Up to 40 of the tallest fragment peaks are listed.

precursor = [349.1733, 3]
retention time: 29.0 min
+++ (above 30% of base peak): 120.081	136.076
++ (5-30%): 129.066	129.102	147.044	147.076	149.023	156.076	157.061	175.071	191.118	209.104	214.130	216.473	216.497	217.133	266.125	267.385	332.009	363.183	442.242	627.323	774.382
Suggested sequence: SSPFGGASHAK (prob. 90%)
Modified residues: none | Bonds covered: 4 of 10 | Source protein: Small ribosomal subunit protein uS12 (rps23, Q873W8) | Residues: 40-50 | Taxon: Aspergillus fumigatus
Peak annotations: 120.081 [imm(F)], 129.066 [GA internal], 129.102 [y1-H2O], 147.076 [a2], 157.061 [b2-H2O], 175.071 [b2], 209.104 [HA internal], 442.242 [y4], 627.323 [y7], 774.382 [y8]

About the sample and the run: Sampled organism(s): Aspergillus fumigatus CEA10. Surface biotinylation, bead disruption, PBS then SDS extraction, streptavidin enrichment, trypsin/Lys-C digestion, nanoLC Q Exactive HF data-dependent MS2 (Top15), two analytical replicates. Experimental condition: strain: CEA10; extract: SDS buffer extract. The peptides come from proteins digested with trypsin. Analysis was carried out on Q Exactive HF.